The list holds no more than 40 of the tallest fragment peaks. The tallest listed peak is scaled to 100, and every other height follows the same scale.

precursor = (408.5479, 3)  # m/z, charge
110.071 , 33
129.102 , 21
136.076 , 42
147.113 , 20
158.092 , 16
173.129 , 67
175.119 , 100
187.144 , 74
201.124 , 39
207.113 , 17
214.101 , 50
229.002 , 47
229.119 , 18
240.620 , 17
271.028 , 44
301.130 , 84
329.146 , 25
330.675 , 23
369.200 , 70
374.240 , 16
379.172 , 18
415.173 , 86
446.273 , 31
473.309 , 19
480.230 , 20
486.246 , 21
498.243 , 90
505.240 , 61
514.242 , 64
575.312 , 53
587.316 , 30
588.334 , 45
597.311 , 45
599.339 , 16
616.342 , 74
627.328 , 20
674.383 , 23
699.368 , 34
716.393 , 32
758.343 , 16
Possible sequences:
- YHNVLVEGHR (prob. 99%)
Matched intensity: 47% | Bonds covered: 7 of 9 | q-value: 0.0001 | Protein match: Probable succinate dehydrogenase [iron-sulfur subunit] (Succinic dehydrogenase) (Rv0248c, O53670) | Protein positions: 522-531 | Neutral mass: 1222.622 Da
Ion assignments:
  175.119 y1
  369.200 y3
  498.243 y4
  597.311 y5
  301.130 b2
  415.173 b3
  514.242 b4
  627.328 b5
  158.092 y1-NH3
  480.230 y4-H2O
  240.620 y4-H2O^2
  486.246 a4
  201.124 int VE-CO
  229.119 int VE
  110.071 H immonium
  136.076 Y immonium

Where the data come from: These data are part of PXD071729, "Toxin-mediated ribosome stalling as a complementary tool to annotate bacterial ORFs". This sample is of Mycobacterium tuberculosis H37Rv origin. Protease: trypsin. Acquisition was done on Orbitrap Eclipse.